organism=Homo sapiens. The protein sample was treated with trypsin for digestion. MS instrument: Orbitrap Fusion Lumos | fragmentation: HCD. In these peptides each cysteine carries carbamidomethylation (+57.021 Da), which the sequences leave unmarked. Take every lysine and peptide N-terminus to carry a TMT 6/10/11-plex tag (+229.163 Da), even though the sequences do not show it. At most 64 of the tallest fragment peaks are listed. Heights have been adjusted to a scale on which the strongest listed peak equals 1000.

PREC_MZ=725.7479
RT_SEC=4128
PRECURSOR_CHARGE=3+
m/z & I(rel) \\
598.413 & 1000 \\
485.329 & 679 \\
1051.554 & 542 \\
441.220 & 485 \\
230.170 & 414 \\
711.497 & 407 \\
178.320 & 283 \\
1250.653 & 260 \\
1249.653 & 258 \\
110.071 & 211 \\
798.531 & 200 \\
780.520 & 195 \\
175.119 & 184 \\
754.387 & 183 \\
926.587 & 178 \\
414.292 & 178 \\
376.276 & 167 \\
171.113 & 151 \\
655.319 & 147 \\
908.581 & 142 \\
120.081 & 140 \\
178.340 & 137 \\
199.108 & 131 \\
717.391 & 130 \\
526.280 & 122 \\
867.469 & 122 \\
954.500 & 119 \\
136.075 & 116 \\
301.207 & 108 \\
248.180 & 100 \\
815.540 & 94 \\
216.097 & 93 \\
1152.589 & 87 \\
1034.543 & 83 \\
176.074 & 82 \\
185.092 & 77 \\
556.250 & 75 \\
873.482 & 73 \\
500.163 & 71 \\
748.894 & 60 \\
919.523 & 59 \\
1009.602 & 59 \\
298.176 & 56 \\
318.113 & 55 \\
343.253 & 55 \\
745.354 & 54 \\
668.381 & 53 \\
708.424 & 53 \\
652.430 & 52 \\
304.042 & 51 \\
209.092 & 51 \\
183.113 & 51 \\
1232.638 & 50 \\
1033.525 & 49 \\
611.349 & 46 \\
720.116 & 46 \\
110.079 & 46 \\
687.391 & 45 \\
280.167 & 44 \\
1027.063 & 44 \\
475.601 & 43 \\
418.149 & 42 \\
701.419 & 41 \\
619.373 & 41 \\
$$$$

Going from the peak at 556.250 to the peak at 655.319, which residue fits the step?
Observed 99.069, residue mass 99.068, matched to valine (V).

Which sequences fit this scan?
ALAILSQPTPSLVVDHER
Posterior probability: 0.99

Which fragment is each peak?
110.071 → Imm-H
171.113 → int PT-CO
175.119 → y(1)+
185.092 → int PS
199.108 → int PT
216.097 → int SQ
230.170 → tag ion
280.167 → int PSL-H2O
298.176 → int PSL
301.207 → b(1)+
414.292 → b(2)+
441.220 → y(3)+
485.329 → b(3)+
526.280 → y(9)++
556.250 → y(4)+
598.413 → b(4)+
655.319 → y(5)+
711.497 → b(5)+
754.387 → y(6)+
780.520 → b(6)-H2O+
798.531 → b(6)+
867.469 → y(7)+
908.581 → b(7)-H2O+
926.587 → b(7)+
954.500 → y(8)+
1051.554 → y(9)+
1232.638 → y(11)-NH3+
1249.653 → y(11)+
1250.653 → y(11)+ 13C

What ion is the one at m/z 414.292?
What appears at m/z 414.292 is b(2)+, namely the first 2 residues (AL), charge 1+.